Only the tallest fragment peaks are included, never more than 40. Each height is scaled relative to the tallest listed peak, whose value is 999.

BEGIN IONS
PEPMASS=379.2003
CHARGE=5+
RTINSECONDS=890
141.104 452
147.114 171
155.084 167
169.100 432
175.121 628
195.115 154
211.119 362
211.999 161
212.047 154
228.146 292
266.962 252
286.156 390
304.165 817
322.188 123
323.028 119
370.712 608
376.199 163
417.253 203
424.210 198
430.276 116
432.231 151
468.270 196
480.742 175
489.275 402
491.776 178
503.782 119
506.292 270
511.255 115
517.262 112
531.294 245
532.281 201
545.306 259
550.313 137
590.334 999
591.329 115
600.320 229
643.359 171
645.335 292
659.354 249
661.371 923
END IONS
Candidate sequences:
* ARPPQHC[Carbamidomethyl]LKEEELER: 99%
Modified residues: carbamidomethylation on C7; Molecular formula: C79H130N26O26S; Precursor error: +14.8 ppm; Share of listed intensity explained: 30%; Cleavages seen: 7 of 14; Species: Homo sapiens; Precursor neutral mass: 1890.965 Da
Fragment matches:
175.121 → y1 +R
304.165 → y2 +E
417.253 → y3 +L
228.146 → b2 +AR
550.313 → b5 +PPQ
424.210 → b7²⁺ +HC[Carbamidomethyl]
480.742 → b8²⁺ +L
286.156 → y2-H2O
211.119 → b2-NH3
600.320 → b10-H2O²⁺

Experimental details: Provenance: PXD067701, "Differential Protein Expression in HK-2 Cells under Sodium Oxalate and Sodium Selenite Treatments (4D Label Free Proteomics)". Taxon: Homo sapiens. Experimental condition: strain: HK-2; material: cells; treatment: sodium oxalate. Cleaved with trypsin. The measurements used Q Exactive as the mass spectrometer and HCD for fragmentation.